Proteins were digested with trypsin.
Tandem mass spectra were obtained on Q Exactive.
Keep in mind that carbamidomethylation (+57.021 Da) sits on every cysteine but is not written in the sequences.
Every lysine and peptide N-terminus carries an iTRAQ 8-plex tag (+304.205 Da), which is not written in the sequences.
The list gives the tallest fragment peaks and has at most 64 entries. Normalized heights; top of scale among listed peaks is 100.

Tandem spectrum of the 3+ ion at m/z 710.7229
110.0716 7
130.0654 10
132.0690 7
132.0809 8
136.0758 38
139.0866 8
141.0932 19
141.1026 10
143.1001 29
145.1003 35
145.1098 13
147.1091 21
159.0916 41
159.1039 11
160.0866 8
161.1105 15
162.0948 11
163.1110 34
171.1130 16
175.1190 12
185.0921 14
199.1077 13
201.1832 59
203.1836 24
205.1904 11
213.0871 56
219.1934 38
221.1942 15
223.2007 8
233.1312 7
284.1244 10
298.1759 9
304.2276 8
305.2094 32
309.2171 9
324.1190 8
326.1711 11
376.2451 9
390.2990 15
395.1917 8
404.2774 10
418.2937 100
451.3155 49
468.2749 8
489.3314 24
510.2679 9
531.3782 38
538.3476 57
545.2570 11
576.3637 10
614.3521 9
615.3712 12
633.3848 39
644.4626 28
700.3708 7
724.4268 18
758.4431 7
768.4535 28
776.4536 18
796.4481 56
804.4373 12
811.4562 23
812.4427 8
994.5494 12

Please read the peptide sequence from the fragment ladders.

Precursor m/z 710.7229, charge 3+, neutral mass 2129.147 Da.

y series | from C-terminus | start H2O + H+ (19.018):
y1 451.3155: +432.2977 = K(+304.21)
y2 538.3476: +87.0321 = S
y3 724.4268: +186.0792 = W
y4 811.4562: +87.0294 = S
Final y -> MH+: 1318.70 = an unread stretch

For the b series, read from the N-terminus and start from a proton (1.007):
b1 418.2937: +417.2864 = L/I with the terminal +304.21
b2 489.3314: +71.0377 = A
b3 576.3637: +87.0323 = S
b4 633.3848: +57.0211 = G
b5 796.4481: +163.0633 = Y
b7 994.5494: +198.1013 = possibly P + T

The complement of y 811.4562 lies 325.16 from b 994.5494: an unread stretch

Combined: LASGY[198.1013][325.16]SWSK. These steps give only the mass of each gap. L stands for leucine or isoleucine, which have the same mass.

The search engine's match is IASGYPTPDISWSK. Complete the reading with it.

The gap of 198.1013 is PT, calculated 198.100.
The gap of 325.16 is PDI, calculated 325.164.
Its calculated mass is 2129.162 Da, and the precursor gives 2129.147.

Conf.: 99%
Explained peaks: {"451.3155": "y1", "538.3476": "y2", "724.4268": "y3", "811.4562": "y4", "418.2937": "b1", "489.3314": "b2", "576.3637": "b3", "633.3848": "b4", "796.4481": "b5", "994.5494": "b7", "615.3712": "b4-H2O", "390.2990": "a1", "768.4535": "a5", "326.1711": "int(PDI)", "136.0758": "imm. Y", "159.0916": "imm. W", "305.2094": "tag ion"}